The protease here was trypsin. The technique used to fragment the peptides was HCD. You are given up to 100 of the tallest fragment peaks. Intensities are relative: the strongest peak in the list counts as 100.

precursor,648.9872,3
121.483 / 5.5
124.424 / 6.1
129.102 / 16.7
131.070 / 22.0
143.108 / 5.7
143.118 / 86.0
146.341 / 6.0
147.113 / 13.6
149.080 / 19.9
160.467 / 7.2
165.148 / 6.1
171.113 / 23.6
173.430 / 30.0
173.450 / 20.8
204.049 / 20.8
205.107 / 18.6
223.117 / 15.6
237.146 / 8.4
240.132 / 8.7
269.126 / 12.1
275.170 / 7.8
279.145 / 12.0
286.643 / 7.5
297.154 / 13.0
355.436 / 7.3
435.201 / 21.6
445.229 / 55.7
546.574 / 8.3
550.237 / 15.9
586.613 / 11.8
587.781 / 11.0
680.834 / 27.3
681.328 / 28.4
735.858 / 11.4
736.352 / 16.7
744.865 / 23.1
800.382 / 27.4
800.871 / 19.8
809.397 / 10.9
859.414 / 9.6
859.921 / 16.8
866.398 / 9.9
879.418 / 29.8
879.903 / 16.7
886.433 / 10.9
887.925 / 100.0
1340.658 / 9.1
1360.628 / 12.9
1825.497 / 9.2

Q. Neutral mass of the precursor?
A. By the relation M = (m/z − 1.00728) × 3, M is 1943.940 Da.

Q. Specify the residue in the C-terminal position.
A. It is lysine (K).

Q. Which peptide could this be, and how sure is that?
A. AVGTQQSVERPLEDC(cam)QK, 99%

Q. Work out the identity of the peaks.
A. 887.925 y15++, 143.118 a2, 879.418 y15-NH3++, 800.382 y13-NH3++, 680.834 y11++, 171.113 b2, 744.865 y12++, 435.201 y3, 859.921 y14++ M+1, 129.102 y1-H2O, 736.352 y12-NH3++, 550.237 y4, 147.113 y1, 1360.628 y11, 735.858 y12-H2O++, 587.781 y9++, 859.414 y14++, 275.170 y2

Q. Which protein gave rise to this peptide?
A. Centrosomal protein of 63 kDa (Cep63, Q3UPP8), residues 298 to 314.

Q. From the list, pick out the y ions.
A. y1, y2, y3, y4, y9, y11, y12, y14 and y15.